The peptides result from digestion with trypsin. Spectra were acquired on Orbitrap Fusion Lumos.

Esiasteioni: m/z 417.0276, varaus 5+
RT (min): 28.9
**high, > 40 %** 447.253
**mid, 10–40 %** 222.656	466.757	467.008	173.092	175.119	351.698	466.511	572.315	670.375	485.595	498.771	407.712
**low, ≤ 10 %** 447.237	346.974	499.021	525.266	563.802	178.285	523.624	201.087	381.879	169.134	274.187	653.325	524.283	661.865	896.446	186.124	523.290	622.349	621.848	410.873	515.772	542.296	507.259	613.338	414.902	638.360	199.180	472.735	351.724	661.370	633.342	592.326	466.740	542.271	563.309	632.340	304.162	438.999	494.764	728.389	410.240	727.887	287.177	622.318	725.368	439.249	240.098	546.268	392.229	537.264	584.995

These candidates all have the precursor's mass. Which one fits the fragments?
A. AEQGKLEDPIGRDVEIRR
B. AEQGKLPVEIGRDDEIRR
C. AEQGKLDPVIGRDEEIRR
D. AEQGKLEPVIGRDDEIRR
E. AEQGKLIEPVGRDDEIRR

The answer is C.

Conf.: 0.99
Peak identities: a2+ 173.092; y1+ 175.119; int(GK) 186.124; b2+ 201.087; y3++ 222.656; y4++ 287.177; y5++ 351.698; y9+++ 381.879; y10+++ 414.902; y11+++ 447.253; y12+++ 485.595; y8-NH3++ 507.259; y8++ 515.772; y13+++ 523.290; y13+++ M+1 523.624; y9-H2O++ 563.309; y9-NH3++ 563.802; y9++ 572.315; y15+++ 584.995; y10-NH3++ 613.338; y10++ 621.848; y10++ M+1 622.349; int(PVIGRD) 638.360; y11-H2O++ 661.370; y11-NH3++ 661.865; y11++ 670.375; y12++ 727.887; y12++ M+1 728.389